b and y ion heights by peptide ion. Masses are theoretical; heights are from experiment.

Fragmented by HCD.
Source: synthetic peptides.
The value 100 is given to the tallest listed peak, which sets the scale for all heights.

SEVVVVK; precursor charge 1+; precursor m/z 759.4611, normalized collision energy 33
147.11 11 y1
217.08 37 b2
246.18 19 y2
316.15 100 b3
345.25 23 y3
415.22 95 b4
444.32 13 y4
514.29 33 b5
543.39 5 y5
613.36 3 b6

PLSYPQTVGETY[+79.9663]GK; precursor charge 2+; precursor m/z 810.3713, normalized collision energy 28
147.11 13 y1
204.13 3 y2
211.14 21 b2
298.18 25 b3
447.16 3 y3
461.24 10 b4
548.21 11 y4
580.26 18 y10^2
661.79 8 y11^2
734.28 29 y6
833.34 9 y7
886.47 4 b8
934.39 18 y8
1159.50 100 y10
1322.57 13 y11
1409.60 23 y12

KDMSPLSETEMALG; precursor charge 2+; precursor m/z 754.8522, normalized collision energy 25
189.12 57 y2
244.13 2 b2
260.16 9 y3
375.17 4 b3
391.20 6 y4
462.20 27 b4
495.23 2 b9^2
559.25 2 b5
559.76 30 b10^2
621.29 3 y6
625.28 43 b11^2
660.79 100 b12^2
672.34 12 b6
717.34 26 b13^2
759.37 8 b7
888.41 10 b8
989.46 8 b9
1047.50 7 y10
1118.50 40 b10
1249.54 23 b11
1320.58 77 b12

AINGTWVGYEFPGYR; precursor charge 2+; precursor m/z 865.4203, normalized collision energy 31
175.12 6 y1
185.13 8 b2
299.17 3 b3
338.18 1 y2
356.19 3 b4
395.20 2 y3
457.24 2 b5
492.26 30 y4
639.32 26 y5
643.32 2 b6
768.37 13 y6
931.43 16 y7
988.45 100 y8
1087.52 53 y9
1273.60 40 y10
1374.65 8 y11
1431.67 15 y12
1545.71 7 y13

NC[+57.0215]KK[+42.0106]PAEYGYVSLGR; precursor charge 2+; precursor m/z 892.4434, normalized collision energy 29
232.14 1 y2
275.08 13 b2
403.18 7 b3
432.26 2 y4
531.32 1 y5
573.28 30 b4
691.36 4 y12^2
751.41 5 y7
755.41 7 y13^2
835.42 4 y14^2
914.47 5 y8
1043.52 5 y9
1114.55 4 y10
1211.61 100 y11
1381.71 16 y12
1509.81 2 y13

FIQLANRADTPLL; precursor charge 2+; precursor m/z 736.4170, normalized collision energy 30
132.10 28 y1
245.19 23 y2
261.16 27 b2
342.24 86 y3
389.22 51 b3
443.29 8 y4
502.30 10 b4
565.80 9 b10^2
614.33 12 b11^2
843.48 12 b7
899.49 26 y8
970.53 51 y9
1029.55 54 b9
1083.62 42 y10
1130.60 100 b10
1211.67 47 y11
1340.73 7 b12